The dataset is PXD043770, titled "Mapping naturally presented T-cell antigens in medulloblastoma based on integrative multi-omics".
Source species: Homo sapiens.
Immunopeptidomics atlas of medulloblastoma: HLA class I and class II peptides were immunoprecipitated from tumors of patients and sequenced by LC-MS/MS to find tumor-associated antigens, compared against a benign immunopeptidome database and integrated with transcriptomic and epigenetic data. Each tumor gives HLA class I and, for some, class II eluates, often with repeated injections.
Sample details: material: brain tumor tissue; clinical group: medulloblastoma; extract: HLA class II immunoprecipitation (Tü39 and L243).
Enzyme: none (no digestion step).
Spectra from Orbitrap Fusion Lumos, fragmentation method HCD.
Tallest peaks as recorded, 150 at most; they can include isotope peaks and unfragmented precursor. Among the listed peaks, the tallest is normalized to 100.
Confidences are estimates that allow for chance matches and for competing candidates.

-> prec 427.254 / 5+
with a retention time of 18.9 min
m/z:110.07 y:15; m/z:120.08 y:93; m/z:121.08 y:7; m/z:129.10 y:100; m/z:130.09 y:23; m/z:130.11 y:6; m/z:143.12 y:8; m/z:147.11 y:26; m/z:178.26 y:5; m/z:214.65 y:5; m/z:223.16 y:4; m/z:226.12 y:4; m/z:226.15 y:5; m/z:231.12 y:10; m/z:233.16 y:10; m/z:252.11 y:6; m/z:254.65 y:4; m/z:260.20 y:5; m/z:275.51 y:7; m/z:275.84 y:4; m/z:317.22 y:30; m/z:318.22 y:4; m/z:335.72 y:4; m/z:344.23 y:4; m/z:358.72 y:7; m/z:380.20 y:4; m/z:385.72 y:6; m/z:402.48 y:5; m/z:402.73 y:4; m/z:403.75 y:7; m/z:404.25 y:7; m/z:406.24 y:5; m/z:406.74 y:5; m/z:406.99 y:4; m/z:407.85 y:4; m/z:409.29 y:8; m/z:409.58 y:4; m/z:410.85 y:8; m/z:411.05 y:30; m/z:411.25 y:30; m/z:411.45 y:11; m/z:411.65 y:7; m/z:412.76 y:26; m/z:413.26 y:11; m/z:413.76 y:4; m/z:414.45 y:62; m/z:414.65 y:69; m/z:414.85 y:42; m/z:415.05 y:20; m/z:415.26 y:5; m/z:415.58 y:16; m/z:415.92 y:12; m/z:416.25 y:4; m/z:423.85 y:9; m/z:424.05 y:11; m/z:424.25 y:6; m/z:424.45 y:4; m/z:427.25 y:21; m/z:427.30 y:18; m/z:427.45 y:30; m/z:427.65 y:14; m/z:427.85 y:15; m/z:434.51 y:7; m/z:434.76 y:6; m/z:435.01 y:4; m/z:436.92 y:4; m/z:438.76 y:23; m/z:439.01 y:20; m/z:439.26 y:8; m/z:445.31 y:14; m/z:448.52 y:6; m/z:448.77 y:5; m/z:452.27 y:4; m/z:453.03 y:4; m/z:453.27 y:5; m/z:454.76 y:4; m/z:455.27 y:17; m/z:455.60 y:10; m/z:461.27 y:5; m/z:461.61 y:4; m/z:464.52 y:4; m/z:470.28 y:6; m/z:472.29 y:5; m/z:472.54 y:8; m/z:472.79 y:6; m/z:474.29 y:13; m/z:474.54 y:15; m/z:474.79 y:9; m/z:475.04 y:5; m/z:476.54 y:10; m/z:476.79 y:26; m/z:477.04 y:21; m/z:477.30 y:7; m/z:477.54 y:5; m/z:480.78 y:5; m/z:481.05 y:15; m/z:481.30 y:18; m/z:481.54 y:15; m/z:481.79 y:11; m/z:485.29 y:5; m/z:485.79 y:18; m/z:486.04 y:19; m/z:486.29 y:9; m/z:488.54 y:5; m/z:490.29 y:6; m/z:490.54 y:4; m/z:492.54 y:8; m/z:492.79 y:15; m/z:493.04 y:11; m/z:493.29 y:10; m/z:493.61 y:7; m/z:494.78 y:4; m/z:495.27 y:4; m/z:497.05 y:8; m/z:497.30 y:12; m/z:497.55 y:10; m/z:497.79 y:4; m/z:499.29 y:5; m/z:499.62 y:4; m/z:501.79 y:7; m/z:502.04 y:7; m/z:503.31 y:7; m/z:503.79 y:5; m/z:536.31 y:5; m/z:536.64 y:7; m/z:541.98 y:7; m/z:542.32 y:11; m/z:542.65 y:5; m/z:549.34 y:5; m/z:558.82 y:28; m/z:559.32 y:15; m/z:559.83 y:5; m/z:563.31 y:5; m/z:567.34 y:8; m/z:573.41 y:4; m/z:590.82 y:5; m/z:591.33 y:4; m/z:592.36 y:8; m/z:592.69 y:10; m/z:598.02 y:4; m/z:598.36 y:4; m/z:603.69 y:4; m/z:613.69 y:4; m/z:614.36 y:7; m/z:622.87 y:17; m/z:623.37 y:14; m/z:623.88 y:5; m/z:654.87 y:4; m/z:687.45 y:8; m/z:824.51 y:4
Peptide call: FLRNM[+15.9949]RFAKKHNKKGLK
Match probability: 90%
PTMs: oxidation on M5 | Elemental formula: C96H162N32O21S | Organism: Homo sapiens | Observed mass: 2131.234 Da | Order not shown by the fragments: F1-K9
Peak labels:
y1: 147.11
y2: 260.20
y3: 317.22
y4: 445.31
y4^2: 223.16
y5: 573.41
y6: 687.45
y6^2: 344.23
y7: 824.51
y7^2: 412.76
y7^3: 275.51
b9^2: 590.82
b10^2: 654.87
b10^3: 436.92
b13^3: 563.31
y1-H2O: 129.10
y1-NH3: 130.09
y4-H2O: 427.30
y4-NH3^2: 214.65
y6-NH3^2: 335.72
y7-NH3^2: 404.25
a2: 233.16
precursor-CH4SO^5: 414.45
precursor-NH3^5: 423.85
precursor^5: 427.25
int. KHN: 380.20
int. RFAK: 503.31
imm H: 110.07
imm F: 120.08
imm F 13C: 121.08
y1-H2O 13C: 130.11
y7^3 13C: 275.84
y3 13C: 318.22
y7^2 13C: 413.26
y7^2 13C2: 413.76
precursor-CH4SO^5 13C: 414.65
precursor-CH4SO^5 13C2: 414.85
precursor-CH4SO^5 13C3: 415.05
precursor-NH3^5 13C: 424.05
precursor-NH3^5 13C2: 424.25
precursor-NH3^5 13C3: 424.45
precursor^5 13C: 427.45
precursor^5 13C2: 427.65
precursor^5 13C3: 427.85
b9^2 13C: 591.33